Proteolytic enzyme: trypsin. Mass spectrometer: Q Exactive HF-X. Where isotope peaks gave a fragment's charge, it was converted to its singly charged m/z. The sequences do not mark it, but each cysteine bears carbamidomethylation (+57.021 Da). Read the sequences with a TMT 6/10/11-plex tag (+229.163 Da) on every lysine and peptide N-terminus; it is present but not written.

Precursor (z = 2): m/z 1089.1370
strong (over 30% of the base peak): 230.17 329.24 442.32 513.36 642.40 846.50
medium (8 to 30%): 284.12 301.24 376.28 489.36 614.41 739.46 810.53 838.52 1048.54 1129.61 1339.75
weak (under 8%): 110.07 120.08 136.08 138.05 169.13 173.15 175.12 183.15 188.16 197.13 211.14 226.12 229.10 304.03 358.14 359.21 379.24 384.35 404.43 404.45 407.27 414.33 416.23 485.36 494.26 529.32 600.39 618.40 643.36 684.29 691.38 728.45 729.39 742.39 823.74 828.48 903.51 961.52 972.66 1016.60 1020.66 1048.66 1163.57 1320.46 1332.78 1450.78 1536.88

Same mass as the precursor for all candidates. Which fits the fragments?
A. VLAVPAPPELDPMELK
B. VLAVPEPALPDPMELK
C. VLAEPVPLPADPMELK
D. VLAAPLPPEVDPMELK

Candidate C.

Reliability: 99%
Peak annotations: 169.13 internal PV-CO, 183.15 internal PL-CO, 197.13 internal PV, 211.14 internal PL, 229.10 internal PM, 230.17 cleaved tag, 284.12 internal PAD, 301.24 a1, 329.24 b1, 358.14 internal PME, 376.28 y1, 379.24 internal PLPA, 407.27 internal PVPL, 414.33 a2, 442.32 b2, 485.36 a3, 489.36 y2, 494.26 internal PLPAD, 513.36 b3, 600.39 y3-H2O, 614.41 a4, 618.40 y3, 642.40 b4, 739.46 b5, 810.53 a6, 828.48 y5-H2O, 838.52 b6, 846.50 y5, 961.52 y6, 1020.66 a8, 1048.66 b8, 1129.61 y8, 1339.75 y10